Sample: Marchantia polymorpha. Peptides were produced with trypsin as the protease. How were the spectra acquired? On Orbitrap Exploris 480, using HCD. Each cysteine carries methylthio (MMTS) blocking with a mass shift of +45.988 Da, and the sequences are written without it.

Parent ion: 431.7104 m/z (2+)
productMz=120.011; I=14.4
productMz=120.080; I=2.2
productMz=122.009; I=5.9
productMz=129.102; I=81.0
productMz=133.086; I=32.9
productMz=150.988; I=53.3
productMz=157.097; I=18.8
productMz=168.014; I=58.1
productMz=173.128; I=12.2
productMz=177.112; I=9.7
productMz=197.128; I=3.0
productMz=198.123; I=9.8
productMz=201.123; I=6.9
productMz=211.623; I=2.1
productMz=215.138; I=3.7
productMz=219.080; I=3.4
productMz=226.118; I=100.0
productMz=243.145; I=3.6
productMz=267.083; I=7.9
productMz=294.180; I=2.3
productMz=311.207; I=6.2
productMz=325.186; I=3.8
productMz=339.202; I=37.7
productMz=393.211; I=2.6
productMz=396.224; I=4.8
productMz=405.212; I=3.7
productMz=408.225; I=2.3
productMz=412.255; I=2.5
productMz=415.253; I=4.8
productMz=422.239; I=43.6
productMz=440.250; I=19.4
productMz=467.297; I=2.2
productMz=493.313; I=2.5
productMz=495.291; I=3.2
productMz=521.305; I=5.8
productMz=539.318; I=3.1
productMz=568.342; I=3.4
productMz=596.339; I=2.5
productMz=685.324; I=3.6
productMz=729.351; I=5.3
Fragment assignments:
129.10	a2
157.10	b2
168.01	y1
267.08	y2
325.19	int VPQ
339.20	int PQI
440.25	int PQIT
467.30	a5
495.29	b5
539.32	int PQITV
568.34	a6
596.34	b6
Ranked matches:
1. GVPQITVC | 95%
Chemical formula: C36H63N9O11S2
Theoretical neutral mass: 861.4088 Da
Precursor mass error: -3.0 ppm
Observed mass: 861.406 Da
Termini: one end was not made by the enzyme
Residues whose order the peaks leave open: G1-V2, P3-I5